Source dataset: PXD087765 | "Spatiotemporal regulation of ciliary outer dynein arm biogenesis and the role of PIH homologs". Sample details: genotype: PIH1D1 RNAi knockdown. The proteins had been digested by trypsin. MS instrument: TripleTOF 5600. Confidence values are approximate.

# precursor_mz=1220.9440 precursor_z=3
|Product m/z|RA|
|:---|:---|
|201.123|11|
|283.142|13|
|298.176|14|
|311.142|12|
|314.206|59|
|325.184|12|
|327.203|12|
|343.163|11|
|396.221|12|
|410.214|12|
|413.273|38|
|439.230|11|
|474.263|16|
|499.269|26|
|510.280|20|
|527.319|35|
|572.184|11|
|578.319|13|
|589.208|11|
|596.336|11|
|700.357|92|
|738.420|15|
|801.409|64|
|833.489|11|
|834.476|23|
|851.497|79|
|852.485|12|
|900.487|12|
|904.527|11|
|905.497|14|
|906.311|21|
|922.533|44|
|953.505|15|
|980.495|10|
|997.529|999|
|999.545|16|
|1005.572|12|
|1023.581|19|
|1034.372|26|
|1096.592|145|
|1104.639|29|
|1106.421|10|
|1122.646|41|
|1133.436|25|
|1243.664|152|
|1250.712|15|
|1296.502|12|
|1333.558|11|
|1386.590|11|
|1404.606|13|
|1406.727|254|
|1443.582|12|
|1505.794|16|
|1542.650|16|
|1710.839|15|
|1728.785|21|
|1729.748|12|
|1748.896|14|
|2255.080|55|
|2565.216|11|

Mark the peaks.
474.263 (y4); 700.357 (y6 +PE); 801.409 (y7 +T); 900.487 (y8 +V); 997.529 (y9 +P); 499.269 (y9^2+); 1096.592 (y10 +V); 1243.664 (y11 +F); 1406.727 (y12 +Y); 1505.794 (y13 +V); 1748.896 (y15 +DQ); 201.123 (b2 +SI); 314.206 (b3 +L); 413.273 (b4 +V); 527.319 (b5 +N); 738.420 (b7 +PN); 851.497 (b8 +I); 922.533 (b9 +A); 1023.581 (b10 +T); 1122.646 (b11 +V); 1250.712 (b12 +Q); 1710.839 (b16); 2255.080 (b21); 2565.216 (b23 +YF); 980.495 (y9-NH3); 833.489 (b8-H2O); 834.476 (b8-NH3); 904.527 (b9-H2O); 905.497 (b9-NH3); 1005.572 (b10-H2O); 1104.639 (b11-H2O); 283.142 (int. YF-CO); 298.176 (int. PVT); 311.142 (int. YF); 325.184 (int. PNI); 327.203 (int. LVN); 343.163 (int. DQV); 396.221 (int. PNIA); 439.230 (int. NPNI); 596.336 (int. PNIATV)

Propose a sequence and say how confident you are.
SILVNPNIATVQTDDEMADQVYFVPVTPEAVER [firm, 99%]